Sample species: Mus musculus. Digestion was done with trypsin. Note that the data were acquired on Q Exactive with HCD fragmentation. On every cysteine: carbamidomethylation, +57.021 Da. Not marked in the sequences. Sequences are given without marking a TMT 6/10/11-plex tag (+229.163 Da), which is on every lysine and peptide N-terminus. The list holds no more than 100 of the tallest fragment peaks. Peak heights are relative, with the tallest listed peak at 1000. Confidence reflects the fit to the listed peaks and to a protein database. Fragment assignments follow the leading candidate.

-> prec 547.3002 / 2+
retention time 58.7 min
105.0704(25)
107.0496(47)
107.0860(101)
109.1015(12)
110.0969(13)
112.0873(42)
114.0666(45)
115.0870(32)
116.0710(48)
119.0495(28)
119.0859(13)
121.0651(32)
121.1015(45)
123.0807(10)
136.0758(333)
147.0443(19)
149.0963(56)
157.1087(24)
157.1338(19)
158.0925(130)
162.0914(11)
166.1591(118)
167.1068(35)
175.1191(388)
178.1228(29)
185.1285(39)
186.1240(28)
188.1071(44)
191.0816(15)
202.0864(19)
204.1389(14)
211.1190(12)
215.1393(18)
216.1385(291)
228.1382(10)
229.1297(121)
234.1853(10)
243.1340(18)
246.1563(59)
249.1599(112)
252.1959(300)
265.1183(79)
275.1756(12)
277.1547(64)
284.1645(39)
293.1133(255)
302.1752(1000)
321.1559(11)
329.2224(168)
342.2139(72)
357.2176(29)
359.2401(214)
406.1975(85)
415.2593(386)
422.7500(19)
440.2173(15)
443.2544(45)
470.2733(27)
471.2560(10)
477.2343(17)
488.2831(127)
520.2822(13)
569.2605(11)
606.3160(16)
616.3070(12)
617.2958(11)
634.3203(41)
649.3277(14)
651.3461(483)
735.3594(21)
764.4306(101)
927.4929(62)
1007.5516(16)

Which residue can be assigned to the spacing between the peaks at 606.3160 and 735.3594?
The residue mass of glutamate (E) is 129.0426, which matches the gap of 129.0434.

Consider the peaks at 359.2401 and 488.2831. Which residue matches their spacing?
Delta = 129.0430; match: glutamate (E) (residue mass 129.0426).

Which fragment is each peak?
| m/z | ion |
|---|---|
| 175.1191 | y1 +R |
| 246.1563 | y2 +A |
| 359.2401 | y3 +L |
| 488.2831 | y4 +E |
| 606.3160 | b3 +QTM[+15.9949] |
| 735.3594 | b4 +E |
| 157.1087 | y1-H2O |
| 158.0925 | y1-NH3 |
| 229.1297 | y2-NH3 |
| 342.2139 | y3-NH3 |
| 470.2733 | y4-H2O |
| 471.2560 | y4-NH3 |
| 112.0873 | immonium R-NH3 |

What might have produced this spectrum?
QTM[+15.9949]ELAR (95%)

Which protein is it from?
Ubiquilin-4 (Ubqln4, Q99NB8), residues 242 to 248.

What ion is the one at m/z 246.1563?
The identity of the m/z 246.1563 peak is y2: the last 2 residues (AR), charge 1+.